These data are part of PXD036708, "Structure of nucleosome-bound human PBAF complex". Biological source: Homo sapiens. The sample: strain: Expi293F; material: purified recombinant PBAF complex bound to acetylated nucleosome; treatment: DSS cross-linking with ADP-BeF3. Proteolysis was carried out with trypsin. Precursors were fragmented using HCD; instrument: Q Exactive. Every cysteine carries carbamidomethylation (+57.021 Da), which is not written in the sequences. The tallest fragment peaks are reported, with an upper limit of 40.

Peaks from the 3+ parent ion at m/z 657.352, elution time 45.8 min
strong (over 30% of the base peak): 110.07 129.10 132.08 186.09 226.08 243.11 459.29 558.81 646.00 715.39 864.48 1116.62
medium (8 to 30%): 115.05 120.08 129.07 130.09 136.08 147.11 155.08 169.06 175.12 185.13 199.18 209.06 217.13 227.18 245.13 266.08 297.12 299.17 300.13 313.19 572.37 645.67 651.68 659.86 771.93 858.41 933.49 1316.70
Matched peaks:
mz,ion
147.11,y1 +K
459.29,y4 +PSK
572.37,y5 +L
1116.62,y9
558.81,y9^2
1316.70,y11 +AE
715.39,y12^2 +I
771.93,y13^2 +L
864.48,y15^2 +GQ
243.11,b2 +NQ
300.13,b3 +G
129.10,y1-18
130.09,y1-17
226.08,b2-17
651.68,prec-17^3
185.13,int(IA)
186.09,int(QG)
199.18,int(LI-28)
217.13,int(PF-28)
227.18,int(LI)
245.13,int(PF)
299.17,int(GQL)
313.19,int(PSK)
110.07,H immonium
120.08,F immonium
136.08,Y immonium
Best match: NQGQLIAEPFYHLPSKK, probability 0.99
PTMs: none; Calculated mass: 1969.0421 Da; Share of listed intensity explained: 73%; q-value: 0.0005; From protein: Protein polybromo-1 (PBRM1, Q86U86); Protein positions: 399-415; Taxon: Homo sapiens; Observed mass: 1969.034 Da; Cleavage: one end was not made by the enzyme; Residues whose order the peaks leave open: N1-Q2, A7-E8, P9-H12, P14-K16